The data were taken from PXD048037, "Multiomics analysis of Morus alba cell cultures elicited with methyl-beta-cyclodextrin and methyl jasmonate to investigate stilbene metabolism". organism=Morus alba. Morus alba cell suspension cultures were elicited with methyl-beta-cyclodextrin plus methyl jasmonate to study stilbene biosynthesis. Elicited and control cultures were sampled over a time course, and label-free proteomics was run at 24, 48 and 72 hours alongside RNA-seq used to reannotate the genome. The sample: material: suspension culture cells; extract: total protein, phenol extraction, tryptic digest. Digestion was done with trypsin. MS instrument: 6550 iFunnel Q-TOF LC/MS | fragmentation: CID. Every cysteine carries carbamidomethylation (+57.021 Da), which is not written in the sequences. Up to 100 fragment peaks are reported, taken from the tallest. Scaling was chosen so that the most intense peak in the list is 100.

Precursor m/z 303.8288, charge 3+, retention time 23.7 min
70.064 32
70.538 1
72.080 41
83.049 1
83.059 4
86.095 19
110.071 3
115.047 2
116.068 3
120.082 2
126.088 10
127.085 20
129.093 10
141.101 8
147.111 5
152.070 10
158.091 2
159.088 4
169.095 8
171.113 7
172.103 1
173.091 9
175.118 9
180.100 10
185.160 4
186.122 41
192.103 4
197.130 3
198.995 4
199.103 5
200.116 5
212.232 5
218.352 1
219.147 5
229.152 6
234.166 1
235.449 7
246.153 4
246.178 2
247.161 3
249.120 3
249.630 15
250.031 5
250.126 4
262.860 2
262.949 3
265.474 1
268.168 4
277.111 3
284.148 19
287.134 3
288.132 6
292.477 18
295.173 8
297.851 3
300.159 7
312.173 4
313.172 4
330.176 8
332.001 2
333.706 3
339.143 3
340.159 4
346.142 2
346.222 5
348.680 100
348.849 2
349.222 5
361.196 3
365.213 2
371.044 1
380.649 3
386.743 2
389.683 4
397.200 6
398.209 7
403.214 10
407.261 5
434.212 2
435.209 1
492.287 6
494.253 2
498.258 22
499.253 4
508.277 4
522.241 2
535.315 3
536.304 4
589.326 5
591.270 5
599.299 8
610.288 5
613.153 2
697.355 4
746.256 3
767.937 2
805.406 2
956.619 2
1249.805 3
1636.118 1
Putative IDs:
- NVPTWHR [99%]
Calculated mass: 908.4617 Da; Error: +3.2 ppm; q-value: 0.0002; Observed mass: 908.465 Da; Residues the ladder does not order: none
Labelled peaks: immonium P at 70.064; immonium V at 72.080; immonium H at 110.071; y1-NH3 at 158.091; immonium W at 159.088; y1 at 175.118; a2 at 186.122; y3 2+ at 249.630; internal-TW at 288.132; y4 2+ at 300.159; y2 at 312.173; y5 2+ at 348.680; y6 2+ at 398.209; y3 at 498.258; internal-PTWH at 522.241; y4 at 599.299